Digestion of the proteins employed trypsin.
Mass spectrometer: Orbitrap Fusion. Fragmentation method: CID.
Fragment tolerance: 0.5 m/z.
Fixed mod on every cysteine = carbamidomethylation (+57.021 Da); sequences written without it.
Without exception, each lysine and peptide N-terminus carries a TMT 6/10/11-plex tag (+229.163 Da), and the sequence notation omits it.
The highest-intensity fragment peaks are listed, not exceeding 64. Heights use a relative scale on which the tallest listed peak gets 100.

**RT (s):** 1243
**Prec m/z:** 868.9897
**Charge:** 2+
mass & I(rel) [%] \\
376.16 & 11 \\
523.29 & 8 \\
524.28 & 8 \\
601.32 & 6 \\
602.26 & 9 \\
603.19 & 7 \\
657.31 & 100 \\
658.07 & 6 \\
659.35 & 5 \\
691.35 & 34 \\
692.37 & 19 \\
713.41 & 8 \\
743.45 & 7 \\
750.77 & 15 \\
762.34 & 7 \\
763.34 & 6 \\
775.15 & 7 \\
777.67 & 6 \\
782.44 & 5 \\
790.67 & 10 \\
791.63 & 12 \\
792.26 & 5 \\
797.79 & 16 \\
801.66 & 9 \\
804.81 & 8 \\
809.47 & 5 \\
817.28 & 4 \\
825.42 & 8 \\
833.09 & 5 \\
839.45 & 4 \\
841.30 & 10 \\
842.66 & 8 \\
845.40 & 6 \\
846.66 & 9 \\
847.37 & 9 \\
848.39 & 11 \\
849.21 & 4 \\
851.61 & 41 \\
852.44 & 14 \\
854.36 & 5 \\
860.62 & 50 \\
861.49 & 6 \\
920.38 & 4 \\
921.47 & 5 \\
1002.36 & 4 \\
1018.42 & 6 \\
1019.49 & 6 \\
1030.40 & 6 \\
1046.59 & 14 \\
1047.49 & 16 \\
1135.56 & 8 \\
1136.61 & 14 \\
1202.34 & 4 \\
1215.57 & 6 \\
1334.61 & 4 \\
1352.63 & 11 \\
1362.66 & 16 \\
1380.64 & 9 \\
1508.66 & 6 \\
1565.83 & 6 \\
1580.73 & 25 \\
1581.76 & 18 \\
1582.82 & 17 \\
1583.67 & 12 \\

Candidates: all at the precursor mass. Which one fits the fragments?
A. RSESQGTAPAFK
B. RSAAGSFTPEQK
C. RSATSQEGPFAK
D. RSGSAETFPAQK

(A)

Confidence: 0.99
Fragment annotation: y1 376.16 | y2 523.29 | b3 602.26 | y4 691.35 | y4 M+1 692.37 | y5 762.34 | b5 817.28 | y6-H2O 845.40 | y7 920.38 | a8 1018.42 | y8-H2O 1030.40 | b8 1046.59 | y9 1135.56 | y11-NH3 1334.61